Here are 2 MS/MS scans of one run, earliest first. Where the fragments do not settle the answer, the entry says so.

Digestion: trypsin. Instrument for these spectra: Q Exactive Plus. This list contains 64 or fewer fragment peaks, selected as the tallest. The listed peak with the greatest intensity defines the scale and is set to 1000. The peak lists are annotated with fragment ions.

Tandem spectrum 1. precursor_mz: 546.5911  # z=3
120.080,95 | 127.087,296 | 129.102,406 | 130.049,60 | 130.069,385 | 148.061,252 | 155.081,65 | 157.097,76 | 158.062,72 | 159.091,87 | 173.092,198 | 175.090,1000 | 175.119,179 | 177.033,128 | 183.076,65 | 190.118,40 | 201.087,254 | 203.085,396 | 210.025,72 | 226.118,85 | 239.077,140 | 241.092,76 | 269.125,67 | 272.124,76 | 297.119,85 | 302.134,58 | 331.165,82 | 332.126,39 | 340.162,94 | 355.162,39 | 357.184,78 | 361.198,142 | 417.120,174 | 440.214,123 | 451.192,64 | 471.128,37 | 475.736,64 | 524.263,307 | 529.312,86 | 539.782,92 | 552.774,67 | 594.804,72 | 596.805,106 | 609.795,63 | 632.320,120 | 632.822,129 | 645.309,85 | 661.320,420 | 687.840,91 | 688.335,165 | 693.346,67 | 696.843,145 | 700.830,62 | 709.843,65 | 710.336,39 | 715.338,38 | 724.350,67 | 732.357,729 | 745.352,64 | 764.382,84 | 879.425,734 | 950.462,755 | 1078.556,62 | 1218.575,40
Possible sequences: unidentified

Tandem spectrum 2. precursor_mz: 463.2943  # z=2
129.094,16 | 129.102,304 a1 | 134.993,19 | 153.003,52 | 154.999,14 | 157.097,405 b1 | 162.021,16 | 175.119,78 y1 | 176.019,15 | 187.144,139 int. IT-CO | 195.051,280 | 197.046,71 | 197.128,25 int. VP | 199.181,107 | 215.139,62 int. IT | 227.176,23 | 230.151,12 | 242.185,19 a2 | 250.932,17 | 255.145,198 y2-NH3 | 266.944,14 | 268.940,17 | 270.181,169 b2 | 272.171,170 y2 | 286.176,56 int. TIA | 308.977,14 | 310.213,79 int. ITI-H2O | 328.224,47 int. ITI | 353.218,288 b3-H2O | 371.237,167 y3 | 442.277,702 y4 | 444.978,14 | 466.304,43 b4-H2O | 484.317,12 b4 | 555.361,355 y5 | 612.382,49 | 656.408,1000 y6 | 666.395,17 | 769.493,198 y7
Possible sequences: {"[+43.0058]-LITIAVPR": "90%"}
Cleavages seen: 7 of 7